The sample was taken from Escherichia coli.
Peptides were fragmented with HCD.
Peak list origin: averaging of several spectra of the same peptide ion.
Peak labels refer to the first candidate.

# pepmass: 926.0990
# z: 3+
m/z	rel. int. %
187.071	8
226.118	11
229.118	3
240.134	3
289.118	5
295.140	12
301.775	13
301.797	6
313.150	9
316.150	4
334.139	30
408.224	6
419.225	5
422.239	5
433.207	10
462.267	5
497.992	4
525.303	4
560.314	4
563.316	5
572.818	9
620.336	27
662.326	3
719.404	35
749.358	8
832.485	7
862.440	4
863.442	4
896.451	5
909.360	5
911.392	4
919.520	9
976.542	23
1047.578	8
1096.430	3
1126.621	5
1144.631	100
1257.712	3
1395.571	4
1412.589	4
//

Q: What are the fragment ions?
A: 462.267 (y(4)), 563.316 (y(5) +T), 620.336 (y(6) +G), 719.404 (y(7) +V), 832.485 (y(8) +I), 919.520 (y(9) +S), 976.542 (y(10) +G), 1047.578 (y(11) +A), 1144.631 (y(12) +P), 572.818 (y(12)++), 1257.712 (y(13) +L), 187.071 (b(2) +DA), 334.139 (b(3) +F), 433.207 (b(4) +V), 1126.621 (y(12)-H2O), 226.118 (PAG internal), 229.118 (LD internal), 313.150 (PAGS internal), 525.303 (PAGSIV internal)

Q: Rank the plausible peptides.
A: DAFVSNNY(ph)DNLDALPAGSIVGTSSLR
Match confidence: probable, 85%
Runners-up: DAFVS(ph)NNYDNLDALPAGSIVGTSSLR (unlikely, 15%)
Positional isomers that this scan does not fully resolve.